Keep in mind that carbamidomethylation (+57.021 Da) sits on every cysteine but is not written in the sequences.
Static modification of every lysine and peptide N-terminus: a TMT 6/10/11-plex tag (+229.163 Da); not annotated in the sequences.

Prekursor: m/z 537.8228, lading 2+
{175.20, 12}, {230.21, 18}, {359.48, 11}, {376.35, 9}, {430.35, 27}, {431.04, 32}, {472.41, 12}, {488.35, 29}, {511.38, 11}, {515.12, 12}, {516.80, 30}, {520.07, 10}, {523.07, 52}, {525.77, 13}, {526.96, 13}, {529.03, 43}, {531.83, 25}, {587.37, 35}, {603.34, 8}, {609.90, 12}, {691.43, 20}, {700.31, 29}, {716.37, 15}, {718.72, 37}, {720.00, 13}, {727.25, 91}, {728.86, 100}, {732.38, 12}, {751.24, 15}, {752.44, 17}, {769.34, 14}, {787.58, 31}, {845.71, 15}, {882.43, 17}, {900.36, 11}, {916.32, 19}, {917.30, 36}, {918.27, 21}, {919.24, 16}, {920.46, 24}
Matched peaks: 175.20 [y1]; 472.41 [b2]; 488.35 [y4]; 529.03 [p-H2O²⁺]; 587.37 [b3]; 603.34 [y5]; 700.31 [b4]; 732.38 [y6]; 882.43 [b6-H2O]; 900.36 [b6]
Match: LEDILSR (favoured, 75%); EEVLSLR (outside chance, 5%)
Different peptides fit this precursor.
Neutral mass: 1073.631 Da

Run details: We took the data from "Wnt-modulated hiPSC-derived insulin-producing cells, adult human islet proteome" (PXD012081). Source organism: Homo sapiens. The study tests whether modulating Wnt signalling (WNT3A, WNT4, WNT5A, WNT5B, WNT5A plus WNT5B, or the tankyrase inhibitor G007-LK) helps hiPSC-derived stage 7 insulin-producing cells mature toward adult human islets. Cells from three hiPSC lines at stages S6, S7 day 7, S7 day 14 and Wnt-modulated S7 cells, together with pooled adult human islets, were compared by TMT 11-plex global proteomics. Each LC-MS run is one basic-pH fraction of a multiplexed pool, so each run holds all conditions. Sample details: run type: fraction series; material: hiPSC-derived pancreatic endocrine cells and adult pancreatic islets (mixed in TMT pool); extract: basic pH reversed-phase peptide fraction. The sample was digested using trypsin. The peptide ions were fragmented by CID; the mass spectrometer was Orbitrap Fusion. Fragments were measured at unit resolution, so match them within 0.5 m/z.